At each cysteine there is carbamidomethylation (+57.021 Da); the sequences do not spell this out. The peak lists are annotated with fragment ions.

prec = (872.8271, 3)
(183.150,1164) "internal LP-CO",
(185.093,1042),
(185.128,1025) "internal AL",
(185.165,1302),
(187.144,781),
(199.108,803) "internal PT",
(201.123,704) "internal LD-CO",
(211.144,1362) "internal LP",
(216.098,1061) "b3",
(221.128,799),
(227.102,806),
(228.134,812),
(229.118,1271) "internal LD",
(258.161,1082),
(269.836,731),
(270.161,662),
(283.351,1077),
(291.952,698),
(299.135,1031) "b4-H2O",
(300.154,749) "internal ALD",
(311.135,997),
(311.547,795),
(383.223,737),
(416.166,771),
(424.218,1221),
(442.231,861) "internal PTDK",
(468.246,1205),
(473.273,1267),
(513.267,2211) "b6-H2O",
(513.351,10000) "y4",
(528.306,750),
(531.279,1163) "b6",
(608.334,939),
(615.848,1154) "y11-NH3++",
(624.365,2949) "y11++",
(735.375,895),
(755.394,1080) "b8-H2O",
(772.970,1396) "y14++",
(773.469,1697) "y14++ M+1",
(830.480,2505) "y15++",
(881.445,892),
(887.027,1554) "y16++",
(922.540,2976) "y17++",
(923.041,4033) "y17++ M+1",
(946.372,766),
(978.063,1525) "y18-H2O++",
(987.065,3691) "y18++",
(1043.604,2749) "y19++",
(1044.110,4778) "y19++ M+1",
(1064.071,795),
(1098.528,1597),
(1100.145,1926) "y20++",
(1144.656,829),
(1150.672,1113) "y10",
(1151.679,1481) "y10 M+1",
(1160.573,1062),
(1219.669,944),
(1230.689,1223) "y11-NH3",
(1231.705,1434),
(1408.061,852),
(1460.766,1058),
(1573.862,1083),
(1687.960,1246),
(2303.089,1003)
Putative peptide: ASGTTLLEALDAILPPARPTDKPLR (prob. 0.90)
Molecular formula: C116H198N32O36 | Theoretical neutral mass: 2615.4647 Da | Backbone bonds with an ion: 11 of 24 | Precursor neutral mass: 2615.459 Da | Peptide ends: one end was not made by the enzyme | Order not shown by the fragments: A1-G3, A12-L14, P16-D21, K22-R25

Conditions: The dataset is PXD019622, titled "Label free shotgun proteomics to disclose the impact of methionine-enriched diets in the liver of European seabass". Sampled organism(s): Dicentrarchus labrax. Conditions of this sample: material: liver; time: 85 days of feeding. The digestion used trypsin. Instrument = Q Exactive.